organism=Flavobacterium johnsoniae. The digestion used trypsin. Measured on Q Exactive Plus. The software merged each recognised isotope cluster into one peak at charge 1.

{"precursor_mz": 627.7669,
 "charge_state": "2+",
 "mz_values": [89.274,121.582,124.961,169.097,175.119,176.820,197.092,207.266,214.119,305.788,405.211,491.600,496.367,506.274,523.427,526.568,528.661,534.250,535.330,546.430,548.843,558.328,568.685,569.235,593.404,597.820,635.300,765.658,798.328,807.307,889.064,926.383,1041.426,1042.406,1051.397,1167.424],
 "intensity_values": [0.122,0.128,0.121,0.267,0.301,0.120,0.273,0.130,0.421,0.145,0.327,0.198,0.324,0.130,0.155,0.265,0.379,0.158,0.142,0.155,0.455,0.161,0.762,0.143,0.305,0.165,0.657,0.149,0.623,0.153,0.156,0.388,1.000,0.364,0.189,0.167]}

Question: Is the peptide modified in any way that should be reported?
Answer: Yes, the peptide has dioxidation on M5.

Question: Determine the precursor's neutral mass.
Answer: With 1.00728 as the proton mass, (m/z − 1.00728) × 2 = 1253.519 Da.

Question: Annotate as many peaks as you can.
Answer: {"y1 +R": 175.119, "y3 +TE": 405.211, "y4 +E": 534.250, "y5 +T": 635.300, "y6 +M(+31.99)": 798.328, "y7 +Q": 926.383, "y8 +D": 1041.426, "b2 +VN": 214.119, "y9-18(2+)": 569.235, "b2-17": 197.092}

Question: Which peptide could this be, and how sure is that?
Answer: VNDQM(+31.99)TETER
Match confidence: highly likely, 90%

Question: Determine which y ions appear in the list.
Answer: y1, y3, y4, y5, y6, y7 and y8.

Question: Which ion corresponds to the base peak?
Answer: m/z 1041.426 represents y8, namely the last 8 residues (DQMTETER), charge 1+.

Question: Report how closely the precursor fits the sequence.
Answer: The theoretical value, m/z 627.7670, yields a relative error of -0.1 ppm.